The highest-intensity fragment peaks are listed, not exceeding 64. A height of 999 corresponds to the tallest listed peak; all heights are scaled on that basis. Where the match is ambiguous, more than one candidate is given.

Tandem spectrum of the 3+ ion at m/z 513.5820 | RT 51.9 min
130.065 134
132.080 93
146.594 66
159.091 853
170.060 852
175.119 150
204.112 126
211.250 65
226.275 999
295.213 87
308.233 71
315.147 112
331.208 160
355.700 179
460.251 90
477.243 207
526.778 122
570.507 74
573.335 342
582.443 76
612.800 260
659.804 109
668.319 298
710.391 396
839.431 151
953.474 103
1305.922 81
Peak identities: {"y1 +R": 175.12, "y3 +GV": 331.21, "y4 +E": 460.25, "y5 +L": 573.34, "y6 +H": 710.39, "y6²⁺": 355.70, "y7 +E": 839.43, "y8 +N": 953.47, "y8²⁺": 477.24, "y9²⁺ +V": 526.78, "y11²⁺ +GD": 612.80, "b2 +WQ": 315.15, "y12-NH3²⁺": 668.32, "imm(W)": 159.09}
Peptide: WQGDVNEHLEGVR
Confidence: almost certain
Mods: none
Molecular formula: C66H99N21O22
Calculated mass: 1537.7274 Da
Precursor mass error: -2.1 ppm
Explained intensity: 55%
Bond coverage: 9 of 12
Observed mass: 1537.724 Da
Residues the ladder does not order: W1-Q2, G3-D4, G11-V12

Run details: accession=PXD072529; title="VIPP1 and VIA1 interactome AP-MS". Organisms in this study: Synechocystis sp. PCC 6803 and Chlamydomonas reinhardtii. Sample conditions: extract: co-immunoprecipitation eluate, in-gel trypsin digest. Proteins were proteolysed with trypsin. Fragmentation technique: HCD.